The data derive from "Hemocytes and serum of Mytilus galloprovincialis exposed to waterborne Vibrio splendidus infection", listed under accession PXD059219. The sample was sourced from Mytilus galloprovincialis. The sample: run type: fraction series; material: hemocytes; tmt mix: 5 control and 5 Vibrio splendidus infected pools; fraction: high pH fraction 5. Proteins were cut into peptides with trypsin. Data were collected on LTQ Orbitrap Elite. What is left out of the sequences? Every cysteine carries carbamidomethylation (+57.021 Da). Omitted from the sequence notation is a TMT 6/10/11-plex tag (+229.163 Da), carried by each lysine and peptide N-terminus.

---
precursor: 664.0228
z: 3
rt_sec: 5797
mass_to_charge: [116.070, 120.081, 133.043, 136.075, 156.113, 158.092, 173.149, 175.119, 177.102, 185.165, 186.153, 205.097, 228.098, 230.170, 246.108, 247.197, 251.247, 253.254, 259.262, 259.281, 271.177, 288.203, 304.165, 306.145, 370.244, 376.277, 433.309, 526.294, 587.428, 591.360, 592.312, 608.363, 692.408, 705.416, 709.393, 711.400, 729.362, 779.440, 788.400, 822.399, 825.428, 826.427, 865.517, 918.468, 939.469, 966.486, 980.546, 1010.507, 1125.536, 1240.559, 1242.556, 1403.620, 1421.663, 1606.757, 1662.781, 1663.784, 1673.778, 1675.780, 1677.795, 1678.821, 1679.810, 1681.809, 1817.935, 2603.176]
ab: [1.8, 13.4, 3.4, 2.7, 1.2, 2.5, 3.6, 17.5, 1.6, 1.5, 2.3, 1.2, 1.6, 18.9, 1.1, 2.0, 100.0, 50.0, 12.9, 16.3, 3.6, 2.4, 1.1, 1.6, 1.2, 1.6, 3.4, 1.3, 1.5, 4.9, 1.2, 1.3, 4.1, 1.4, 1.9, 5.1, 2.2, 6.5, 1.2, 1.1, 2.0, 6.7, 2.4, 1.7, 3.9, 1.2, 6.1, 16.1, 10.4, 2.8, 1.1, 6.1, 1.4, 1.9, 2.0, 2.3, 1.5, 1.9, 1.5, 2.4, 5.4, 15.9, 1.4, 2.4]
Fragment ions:
y1	175.119
y2	288.203
y5	591.360
y6	692.408
y7	779.440
y8	939.469
y9	1010.507
y10	1125.536
y11	1240.559
y12	1403.620
b1	587.428
b3	865.517
b4	980.546
b5^2	526.294
y1-NH3	158.092
y2-NH3	271.177
y3-NH3	370.244
int. STG-H2O	228.098
int. STG	246.108
int. GFV	304.165
int. TGF	306.145
imm(F)	120.081
imm(C(cam))	133.043
imm(Y)	136.075
intact tag	230.170
Interpretation: KYDDACSTGFVIR
Posterior probability: 99%
Next best: nothing close
Modified residues: only the fixed ones | Cleavages seen: 10 of 12 | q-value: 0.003